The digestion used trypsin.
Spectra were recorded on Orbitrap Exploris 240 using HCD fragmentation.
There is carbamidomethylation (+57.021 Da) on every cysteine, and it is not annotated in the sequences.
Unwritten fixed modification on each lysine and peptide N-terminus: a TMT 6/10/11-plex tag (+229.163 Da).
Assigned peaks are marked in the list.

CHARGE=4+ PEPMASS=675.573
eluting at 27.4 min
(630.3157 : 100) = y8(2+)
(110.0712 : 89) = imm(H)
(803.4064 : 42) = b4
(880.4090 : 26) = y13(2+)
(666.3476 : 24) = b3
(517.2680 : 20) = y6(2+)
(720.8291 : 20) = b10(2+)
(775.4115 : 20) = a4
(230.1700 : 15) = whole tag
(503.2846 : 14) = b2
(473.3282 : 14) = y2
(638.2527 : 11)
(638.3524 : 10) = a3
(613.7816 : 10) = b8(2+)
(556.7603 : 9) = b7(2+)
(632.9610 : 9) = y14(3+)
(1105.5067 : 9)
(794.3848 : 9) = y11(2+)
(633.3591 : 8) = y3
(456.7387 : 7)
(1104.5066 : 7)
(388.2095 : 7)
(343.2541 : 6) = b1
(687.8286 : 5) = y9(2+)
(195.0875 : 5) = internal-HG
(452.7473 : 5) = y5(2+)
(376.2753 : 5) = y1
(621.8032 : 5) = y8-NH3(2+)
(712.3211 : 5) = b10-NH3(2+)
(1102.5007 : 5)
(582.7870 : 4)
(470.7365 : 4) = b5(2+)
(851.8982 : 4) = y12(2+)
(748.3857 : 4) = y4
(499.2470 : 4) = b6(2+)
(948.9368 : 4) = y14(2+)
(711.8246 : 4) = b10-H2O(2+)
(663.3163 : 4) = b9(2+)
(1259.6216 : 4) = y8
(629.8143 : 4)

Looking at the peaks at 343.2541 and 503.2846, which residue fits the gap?
The spacing of 160.0305 matches cysteine (C) with carbamidomethylation, whose residue mass is 160.0306.

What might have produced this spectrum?
1. ICYHHGDNVDPEERDCPK (near certain, 99%)

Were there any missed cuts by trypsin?
Missed cleavages: 1; C-terminal to R14.

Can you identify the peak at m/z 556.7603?
m/z 556.7603 is due to b7(2+), that is, the first 7 residues (ICYHHGD), charge 2+.

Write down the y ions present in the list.
y1, y2, y3, y4, y5, y6, y8, y9, y11, y12, y13 and y14.